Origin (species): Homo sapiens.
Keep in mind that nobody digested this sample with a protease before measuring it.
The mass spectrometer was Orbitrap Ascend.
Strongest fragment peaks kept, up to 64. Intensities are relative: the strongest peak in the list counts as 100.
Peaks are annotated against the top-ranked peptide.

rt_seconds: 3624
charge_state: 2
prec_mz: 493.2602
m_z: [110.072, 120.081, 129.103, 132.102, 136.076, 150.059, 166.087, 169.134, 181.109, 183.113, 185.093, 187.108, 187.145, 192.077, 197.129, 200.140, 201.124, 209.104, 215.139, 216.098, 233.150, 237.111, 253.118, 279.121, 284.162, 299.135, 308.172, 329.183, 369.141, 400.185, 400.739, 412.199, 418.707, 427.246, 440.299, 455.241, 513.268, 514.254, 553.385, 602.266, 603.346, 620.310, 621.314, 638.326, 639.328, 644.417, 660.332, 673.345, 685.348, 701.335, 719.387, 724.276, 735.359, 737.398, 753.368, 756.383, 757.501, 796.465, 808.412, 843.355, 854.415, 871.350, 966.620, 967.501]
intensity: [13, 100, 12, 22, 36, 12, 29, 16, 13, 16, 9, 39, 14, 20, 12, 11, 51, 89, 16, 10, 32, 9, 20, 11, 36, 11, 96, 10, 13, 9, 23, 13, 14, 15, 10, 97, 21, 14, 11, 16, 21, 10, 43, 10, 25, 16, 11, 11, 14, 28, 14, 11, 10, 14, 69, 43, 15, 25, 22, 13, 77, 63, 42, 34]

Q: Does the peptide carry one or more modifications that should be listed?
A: No modifications to list.

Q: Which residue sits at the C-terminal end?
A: L/I = leucine or isoleucine.

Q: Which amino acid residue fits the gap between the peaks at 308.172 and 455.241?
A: Spacing 147.069 -> phenylalanine (F), residue mass 147.068.

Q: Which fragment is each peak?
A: 132.102 = y1 +I, 233.150 = y2 +T, 209.104 = b2 +AH, 308.172 = b3 +V, 455.241 = b4 +F, 639.328 = b6 +PS, 753.368 = b7 +N, 854.415 = b8 +T, 215.139 = y2-H2O, 329.183 = y3-H2O, 513.268 = y5-H2O, 514.254 = y5-NH3, 660.332 = y6-H2O, 621.314 = b6-H2O, 735.359 = b7-H2O, 418.707 = b8-H2O(2+), 181.109 = a2, 427.246 = a4, 185.093 = internal PS, 216.098 = internal NT, 299.135 = internal PSN, 400.185 = internal PSNT, 110.072 = imm H, 120.081 = imm F

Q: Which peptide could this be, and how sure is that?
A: AHVFPSNTI
Probability: 0.99